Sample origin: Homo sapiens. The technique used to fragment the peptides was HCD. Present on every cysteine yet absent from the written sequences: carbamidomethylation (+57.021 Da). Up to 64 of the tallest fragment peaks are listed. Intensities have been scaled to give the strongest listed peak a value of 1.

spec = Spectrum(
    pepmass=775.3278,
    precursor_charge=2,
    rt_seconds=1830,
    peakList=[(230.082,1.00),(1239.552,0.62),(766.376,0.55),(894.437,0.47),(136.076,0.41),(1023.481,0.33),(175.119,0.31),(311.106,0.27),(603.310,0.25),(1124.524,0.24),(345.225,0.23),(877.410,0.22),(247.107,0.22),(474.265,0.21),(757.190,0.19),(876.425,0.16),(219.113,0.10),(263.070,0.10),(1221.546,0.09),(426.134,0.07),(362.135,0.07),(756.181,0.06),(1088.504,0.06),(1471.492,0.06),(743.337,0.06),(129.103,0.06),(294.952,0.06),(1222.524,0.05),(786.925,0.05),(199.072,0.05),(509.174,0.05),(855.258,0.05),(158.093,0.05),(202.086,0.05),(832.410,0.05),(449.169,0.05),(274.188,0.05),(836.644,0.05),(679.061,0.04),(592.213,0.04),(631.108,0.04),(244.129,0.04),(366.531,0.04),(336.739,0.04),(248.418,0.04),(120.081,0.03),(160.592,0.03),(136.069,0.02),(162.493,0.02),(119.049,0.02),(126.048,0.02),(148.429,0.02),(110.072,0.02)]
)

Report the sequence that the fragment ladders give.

The precursor at m/z 775.3278, charge 2+, has a neutral mass of 1548.641 Da.

The y series goes from the C-terminus, and its starting value is water plus a proton (19.018):
y1 175.119: +156.101 = R
y2 274.188: +99.069 = V
y3 345.225: +71.037 = A
y4 474.265: +129.040 = E
y5 603.310: +129.045 = E
y6 766.376: +163.066 = Y
y7 894.437: +128.061 = Q
y8 1023.481: +129.044 = E
y9 1124.524: +101.043 = T
y10 1239.552: +115.028 = D
Remainder from the last y ion to MH+: 310.10 = a gap that fits M(+15.99) + Y (order open)

b ladder, read from the N-terminal end, beginning with a proton (1.007):
b2 311.106: +310.099 = a gap that fits M(+15.99) + Y (order open)
b3 426.134: +115.028 = D

These steps get as far as [gap 310.099]DTEQYEEAVR, leaving the gaps open.

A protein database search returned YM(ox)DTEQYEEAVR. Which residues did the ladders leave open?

YM(ox) accounts for the 310.099 gap (calc. 310.099).
The whole peptide comes to 1548.640 Da, against 1548.641 measured.

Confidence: 99%
Interpreted peaks:
y1	175.12
y2	274.19
y3	345.23
y4	474.27
y5	603.31
y6	766.38
y7	894.44
y8	1023.48
y9	1124.52
y10	1239.55
b2	311.11
b3	426.13
y1-17	158.09
y7-18	876.43
y7-17	877.41
y10-18	1221.55
y10-17	1222.52
b2-64	247.11
b3-64	362.14
b4-18	509.17
M(ox)D internal	263.07
imm Y	136.08